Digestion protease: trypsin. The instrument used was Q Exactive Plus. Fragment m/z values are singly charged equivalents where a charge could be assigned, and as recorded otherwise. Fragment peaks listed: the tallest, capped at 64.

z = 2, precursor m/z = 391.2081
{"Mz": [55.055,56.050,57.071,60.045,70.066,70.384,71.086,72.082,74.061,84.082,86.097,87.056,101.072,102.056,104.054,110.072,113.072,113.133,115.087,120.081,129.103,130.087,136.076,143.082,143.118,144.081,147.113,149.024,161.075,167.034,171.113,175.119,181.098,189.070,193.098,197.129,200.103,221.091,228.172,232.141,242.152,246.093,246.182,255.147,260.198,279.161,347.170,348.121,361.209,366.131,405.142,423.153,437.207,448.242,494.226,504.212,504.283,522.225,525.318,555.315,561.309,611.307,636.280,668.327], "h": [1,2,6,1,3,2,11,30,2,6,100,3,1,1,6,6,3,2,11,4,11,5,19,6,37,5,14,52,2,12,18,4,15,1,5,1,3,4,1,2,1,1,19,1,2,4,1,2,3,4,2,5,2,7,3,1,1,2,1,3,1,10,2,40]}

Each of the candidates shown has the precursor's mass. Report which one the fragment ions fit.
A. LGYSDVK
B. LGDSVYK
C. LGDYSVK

LGYSDVK, choice A.

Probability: 99%
Interpreted peaks: 86.097 is imm L/I; 668.327 is y6; 143.118 is a2; 72.082 is imm V; 136.076 is imm Y; 246.182 is y2; 171.113 is b2; 147.113 is y1; 129.103 is y1-18; 611.307 is y5; 448.242 is y4; 84.082 is imm K-17; 423.153 is internal GYSD; 130.087 is y1-17; 193.098 is internal GY-28; 366.131 is internal YSD; 221.091 is internal GY; 361.209 is y3; 348.121 is internal YSD-18; 228.172 is y2-18; 60.045 is imm S